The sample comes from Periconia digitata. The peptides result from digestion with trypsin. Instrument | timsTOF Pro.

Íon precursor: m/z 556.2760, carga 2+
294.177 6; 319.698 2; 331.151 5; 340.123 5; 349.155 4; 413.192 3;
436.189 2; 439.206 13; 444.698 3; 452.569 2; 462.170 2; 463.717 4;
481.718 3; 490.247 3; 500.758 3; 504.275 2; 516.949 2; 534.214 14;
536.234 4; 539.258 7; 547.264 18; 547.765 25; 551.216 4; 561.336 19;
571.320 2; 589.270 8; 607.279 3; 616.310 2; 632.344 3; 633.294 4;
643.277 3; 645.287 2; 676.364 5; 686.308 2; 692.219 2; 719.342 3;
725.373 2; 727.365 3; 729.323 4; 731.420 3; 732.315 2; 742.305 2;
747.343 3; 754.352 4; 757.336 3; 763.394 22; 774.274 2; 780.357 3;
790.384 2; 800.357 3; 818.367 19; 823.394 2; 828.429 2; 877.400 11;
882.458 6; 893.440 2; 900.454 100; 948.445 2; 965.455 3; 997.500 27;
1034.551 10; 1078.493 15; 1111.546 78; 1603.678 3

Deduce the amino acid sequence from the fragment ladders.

Given a precursor m/z of 556.2760 and a charge of 2+, the neutral mass equals 1110.537 Da.

Series: y; read from: C-terminus; start: water plus a proton (19.018):
y2 294.177: +275.159 = maybe F + K; order not shown
y ion 561.336: +267.159 = a gap (residues unknown)
y ion 676.364: +115.028 = D
y ion 763.394: +87.030 = S
y ion 900.454: +137.060 = H
y ion 997.500: +97.046 = P
MH+ - last y ion: 114.04 = N

In the b series, reading runs from the N-terminus and begins at a proton (1.007):
b ion 349.155: +348.148 = a gap (residues unknown)
b ion 436.189: +87.034 = S
b ion 551.216: +115.027 = D
b ion 747.343: +196.127 = maybe P + V; order not shown
b ion 818.367: +71.024 = A
b ion 965.455: +147.088 = F
Spacing between the final b ion and MH+ minus water: 128.08 = K

Result: NPHSD[196.127 Da]AFK, incomplete where a mass is shown.

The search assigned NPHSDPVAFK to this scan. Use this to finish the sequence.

- PV: calculated 196.121, observed 196.127
Whole peptide: calculated 1110.546 Da, measured 1110.537.

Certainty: 99%
Peak identities: 294.177 [y2], 331.151 [b3-H2O], 340.123 [HSD internal], 349.155 [b3], 436.189 [b4], 490.247 [y9-H2O 2+], 547.264 [precursor-H2O 2+], 547.765 [precursor-NH3 2+], 551.216 [b5], 561.336 [y5], 633.294 [PHSDPV internal], 676.364 [y6], 719.342 [a7], 729.323 [b7-H2O], 747.343 [b7], 763.394 [y7], 790.384 [a8], 800.357 [b8-H2O], 818.367 [b8], 882.458 [y8-H2O], 900.454 [y8], 965.455 [b9], 997.500 [y9], 1111.546 [precursor]